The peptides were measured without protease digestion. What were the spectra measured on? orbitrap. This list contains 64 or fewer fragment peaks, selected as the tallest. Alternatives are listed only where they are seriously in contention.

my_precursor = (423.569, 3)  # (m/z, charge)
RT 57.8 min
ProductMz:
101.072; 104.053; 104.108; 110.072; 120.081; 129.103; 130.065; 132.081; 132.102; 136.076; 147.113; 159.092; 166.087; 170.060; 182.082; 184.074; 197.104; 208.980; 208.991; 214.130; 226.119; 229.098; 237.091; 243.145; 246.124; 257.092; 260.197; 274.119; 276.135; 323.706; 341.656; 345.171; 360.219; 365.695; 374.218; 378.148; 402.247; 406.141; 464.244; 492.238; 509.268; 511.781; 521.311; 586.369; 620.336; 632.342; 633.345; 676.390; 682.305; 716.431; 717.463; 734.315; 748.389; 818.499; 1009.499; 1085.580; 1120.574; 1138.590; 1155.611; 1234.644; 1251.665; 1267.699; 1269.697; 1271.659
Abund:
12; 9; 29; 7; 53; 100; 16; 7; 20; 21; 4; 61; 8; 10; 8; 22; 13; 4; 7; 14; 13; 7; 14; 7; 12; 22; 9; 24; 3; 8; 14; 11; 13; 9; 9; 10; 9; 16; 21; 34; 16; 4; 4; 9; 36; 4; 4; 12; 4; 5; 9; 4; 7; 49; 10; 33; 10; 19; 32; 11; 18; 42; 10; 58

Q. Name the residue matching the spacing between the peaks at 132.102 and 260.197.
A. gap=128.095; residue=lysine (K); residue mass=128.095

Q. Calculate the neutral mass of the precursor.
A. Mass (neutral) 1267.685 Da, computed as (m/z − 1.00728) × 3.

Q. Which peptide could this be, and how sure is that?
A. GRMFKQFNKL, probability 99%

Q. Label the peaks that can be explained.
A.
* 120.081 = Imm-F
* 620.336 = b5
* 492.238 = b4
* 464.244 = a4
* 132.102 = y1
* 214.130 = b2
* 197.104 = b2-NH3
* 101.072 = Imm-Q
* 345.171 = b3
* 1009.499 = b8
* 1120.574 = b9-NH3
* 104.053 = Imm-M
* 260.197 = y2
* 365.695 = b6-H2O^2
* 748.389 = b6
* 521.311 = y4
* 632.342 = y5-NH3

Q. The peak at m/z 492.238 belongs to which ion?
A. At m/z 492.238: b4, corresponding to the first 4 residues (GRMF), charge 1+.

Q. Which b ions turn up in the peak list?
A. b2, b3, b4, b5, b6 and b8.

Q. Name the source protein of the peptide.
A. Transcription intermediary factor 1-beta (TRIM28, Q13263), residues 766 to 775.

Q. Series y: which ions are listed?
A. y1, y2 and y4.